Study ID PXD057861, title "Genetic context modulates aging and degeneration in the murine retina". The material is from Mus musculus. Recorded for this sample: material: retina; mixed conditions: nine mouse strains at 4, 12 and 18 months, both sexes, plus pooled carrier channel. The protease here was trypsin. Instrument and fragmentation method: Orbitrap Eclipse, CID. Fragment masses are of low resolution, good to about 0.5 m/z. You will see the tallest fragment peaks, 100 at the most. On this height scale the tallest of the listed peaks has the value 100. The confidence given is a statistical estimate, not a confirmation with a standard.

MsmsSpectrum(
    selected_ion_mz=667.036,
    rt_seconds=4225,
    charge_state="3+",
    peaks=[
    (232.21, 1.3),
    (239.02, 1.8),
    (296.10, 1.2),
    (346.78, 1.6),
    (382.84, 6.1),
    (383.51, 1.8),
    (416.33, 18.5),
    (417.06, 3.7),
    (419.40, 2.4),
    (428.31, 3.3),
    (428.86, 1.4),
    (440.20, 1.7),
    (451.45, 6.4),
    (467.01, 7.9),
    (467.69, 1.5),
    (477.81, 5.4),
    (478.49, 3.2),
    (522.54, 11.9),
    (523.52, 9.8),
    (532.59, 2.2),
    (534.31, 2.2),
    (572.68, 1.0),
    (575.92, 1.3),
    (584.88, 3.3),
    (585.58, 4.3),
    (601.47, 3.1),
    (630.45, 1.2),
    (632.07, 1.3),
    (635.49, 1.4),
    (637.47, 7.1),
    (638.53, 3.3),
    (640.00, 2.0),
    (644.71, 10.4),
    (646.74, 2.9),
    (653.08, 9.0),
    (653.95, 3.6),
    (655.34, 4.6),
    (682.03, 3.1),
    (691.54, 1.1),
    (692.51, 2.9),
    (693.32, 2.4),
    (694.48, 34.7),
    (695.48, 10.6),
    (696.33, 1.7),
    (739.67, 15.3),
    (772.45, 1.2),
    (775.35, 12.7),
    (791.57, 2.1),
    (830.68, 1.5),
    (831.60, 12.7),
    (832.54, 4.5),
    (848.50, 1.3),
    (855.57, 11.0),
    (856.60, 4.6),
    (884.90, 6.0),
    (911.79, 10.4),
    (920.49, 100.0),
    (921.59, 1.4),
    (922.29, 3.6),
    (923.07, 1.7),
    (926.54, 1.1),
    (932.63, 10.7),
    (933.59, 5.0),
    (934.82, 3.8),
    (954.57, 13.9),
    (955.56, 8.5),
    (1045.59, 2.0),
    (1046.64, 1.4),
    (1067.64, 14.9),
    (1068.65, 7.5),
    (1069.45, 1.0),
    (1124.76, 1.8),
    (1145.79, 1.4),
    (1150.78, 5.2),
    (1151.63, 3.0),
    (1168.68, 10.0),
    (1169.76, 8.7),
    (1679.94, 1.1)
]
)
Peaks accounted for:
451.45 y1 +K(tmtpro)
522.54 y2 +A
637.47 y3 +D
694.48 y4 +G
831.60 y5 +H
416.33 y5++
932.63 y6 +T
467.01 y6++
419.40 b1 +(tmtpro)-N
532.59 b2 +I
692.51 b3 +C(cam)
855.57 b4 +Y
428.31 b4++
954.57 b5 +V
477.81 b5++
1067.64 b6 +I
534.31 b6++
1168.68 b7 +T
584.88 b7++
682.03 b9++ +HG
739.67 b10++ +D
775.35 b11++ +A
1150.78 b7-H2O
644.71 b8-H2O++
638.53 y3 isotope
695.48 y4 isotope
832.54 y5 isotope
856.60 b4 isotope
933.59 y6 isotope
955.56 b5 isotope
1068.65 b6 isotope
1151.63 b7-H2O isotope
1169.76 b7 isotope
Match: (tmtpro)-NIC(cam)YVITHGDAK(tmtpro) (prob. 0.99)
Modified residues: a TMTpro tag on the N-terminus, carbamidomethylation on C3 and a TMTpro tag on K12 | Bonds covered: 11 of 11 | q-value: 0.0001 | Order taken from the database: none